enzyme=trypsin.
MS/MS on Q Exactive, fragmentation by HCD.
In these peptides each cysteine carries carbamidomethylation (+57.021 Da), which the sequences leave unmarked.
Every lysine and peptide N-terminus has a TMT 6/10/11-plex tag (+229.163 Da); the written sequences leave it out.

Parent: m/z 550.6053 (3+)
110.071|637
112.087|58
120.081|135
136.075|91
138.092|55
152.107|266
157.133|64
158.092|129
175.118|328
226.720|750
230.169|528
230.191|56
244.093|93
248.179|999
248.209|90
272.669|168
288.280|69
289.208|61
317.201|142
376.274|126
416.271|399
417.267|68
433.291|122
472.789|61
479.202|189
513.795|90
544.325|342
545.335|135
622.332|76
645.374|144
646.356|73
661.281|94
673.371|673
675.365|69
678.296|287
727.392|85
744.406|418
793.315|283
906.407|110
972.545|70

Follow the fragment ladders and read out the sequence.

The precursor has m/z 550.6053 and charge 3+, which gives a neutral mass of 1648.794 Da.

y series, C-terminal end first, starting from the mass of water plus a proton (19.018):
y1 175.118: +156.100 = R
y? 479.202: +304.084 = an unresolved gap
y? 678.296: +199.094 = a gap that could be A + Q
y? 793.315: +115.019 = D
y? 906.407: +113.092 = L/I
From the end of the y ladder to the whole peptide (MH+): 743.39 = an unresolved gap

b series, N-terminal end first, starting from the mass of a proton (1.007):
b1 317.201: +316.194 = S with the terminal +229.16
b2 416.271: +99.070 = V
b3 544.325: +128.054 = Q
b4 673.371: +129.046 = E
b5 744.406: +71.035 = A

That gives SVQEALD(199.094 Da)(304.084 Da)R; these steps do not settle the rest. Read L as L or I.

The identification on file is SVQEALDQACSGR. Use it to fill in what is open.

Gap 199.094 -> QA (199.096)
Gap 304.084 -> C(cam)SG (304.084)
Total: 1648.804 Da calculated, 1648.794 Da from the precursor.

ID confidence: high, 99%
Fragment assignments:
- imm(R-NH3), 112.087
- y1-NH3+, 158.092
- y1+, 175.118
- whole tag, 230.169
- internal DQ, 244.093
- a1+, 289.208
- b1+, 317.201
- b2+, 416.271
- b2+ iso1, 417.267
- y4+, 479.202
- b3+, 544.325
- b3+ iso1, 545.335
- a4+, 645.374
- y6-NH3+, 661.281
- b4+, 673.371
- y6+, 678.296
- b5-NH3+, 727.392
- b5+, 744.406
- y7+, 793.315
- y8+, 906.407